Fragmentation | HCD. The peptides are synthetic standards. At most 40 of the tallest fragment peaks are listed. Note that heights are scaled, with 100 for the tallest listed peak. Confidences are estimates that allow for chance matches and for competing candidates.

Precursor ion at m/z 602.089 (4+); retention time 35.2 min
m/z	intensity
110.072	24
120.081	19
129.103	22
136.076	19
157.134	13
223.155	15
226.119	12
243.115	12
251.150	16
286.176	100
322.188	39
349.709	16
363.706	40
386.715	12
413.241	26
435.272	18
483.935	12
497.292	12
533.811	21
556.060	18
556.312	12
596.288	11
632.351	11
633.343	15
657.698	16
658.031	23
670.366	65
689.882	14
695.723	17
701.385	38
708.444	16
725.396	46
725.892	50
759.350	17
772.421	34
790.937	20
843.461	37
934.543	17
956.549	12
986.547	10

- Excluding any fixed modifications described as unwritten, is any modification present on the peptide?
  Nope.

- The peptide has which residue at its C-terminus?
  K, lysine.

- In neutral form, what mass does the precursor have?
  The expression (m/z − 1.00728) × 4 evaluates to 2404.327 Da.

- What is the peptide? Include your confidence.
  ALHIPGHVIQPSQALAAGFHRGK
Estimated confidence: firm

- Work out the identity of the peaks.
  670.366 y13^2+ | 725.892 b14^2+ isotope | 725.396 b14^2+ | 363.706 b7^2+ | 322.188 b3 | 701.385 y6 | 843.461 y8 | 772.421 y7 | 413.241 b8^2+ | 110.072 imm. H | 658.031 y19^3+ isotope | 129.103 y1-H2O | 533.811 b10^2+ | 790.937 y15^2+ | 120.081 imm. F | 556.060 y21^4+ | 435.272 b4 | 657.698 y19^3+ | 251.150 int. LH | 223.155 int. LH-CO | 689.882 b13^2+ | 157.134 a2 | 556.312 y21^4+ isotope | 956.549 y9 | 386.715 y7^2+ | 483.935 b14^3+ | 226.119 int. QP | 497.292 y4 | 632.351 int. PGHVIQ